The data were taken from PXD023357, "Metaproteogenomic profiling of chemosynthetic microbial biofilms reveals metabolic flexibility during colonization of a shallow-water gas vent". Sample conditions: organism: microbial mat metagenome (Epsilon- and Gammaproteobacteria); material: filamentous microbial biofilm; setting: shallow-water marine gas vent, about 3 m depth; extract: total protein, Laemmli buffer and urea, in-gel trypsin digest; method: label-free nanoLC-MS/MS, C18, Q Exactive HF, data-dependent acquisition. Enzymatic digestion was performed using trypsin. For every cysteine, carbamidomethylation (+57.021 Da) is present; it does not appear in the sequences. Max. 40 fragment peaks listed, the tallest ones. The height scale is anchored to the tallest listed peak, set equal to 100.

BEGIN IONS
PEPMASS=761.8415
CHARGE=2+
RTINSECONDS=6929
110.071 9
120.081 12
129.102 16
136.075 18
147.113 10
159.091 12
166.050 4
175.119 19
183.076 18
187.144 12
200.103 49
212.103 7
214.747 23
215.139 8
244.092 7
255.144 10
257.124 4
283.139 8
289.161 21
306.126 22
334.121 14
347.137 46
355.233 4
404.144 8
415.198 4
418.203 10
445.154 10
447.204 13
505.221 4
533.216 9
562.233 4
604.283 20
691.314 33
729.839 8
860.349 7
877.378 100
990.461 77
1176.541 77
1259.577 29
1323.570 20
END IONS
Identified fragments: W immonium = 159.091, y1 = 175.119, b2-NH3 = 183.076, b2 = 200.103, EN internal = 244.092, b3-CH4SO = 283.139, y2 = 289.161, M(ox)W-CO internal = 306.126, M(ox)W internal = 334.121, b3 = 347.137, WLD internal = 415.198, y3 = 418.203, M(ox)WL internal = 447.204, a4 = 505.221, b4 = 533.216, M(ox)WLD internal = 562.233, y4 = 604.283, y5 = 691.314, prec-CH4SO++ = 729.839, y7-NH3 = 860.349, y7 = 877.378, y8 = 990.461, y9 = 1176.541, y10-CH4SO = 1259.577, y10 = 1323.570
Call: AQM(ox)WLDASWENR (firm, 99%)
Chemical formula: C66H95N19O21S
Theoretical neutral mass: 1521.6671 Da
Error: +0.9 ppm
Matched intensity: 80%
Cleavages seen: 9 of 11
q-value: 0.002
Specificity: one end was not made by the enzyme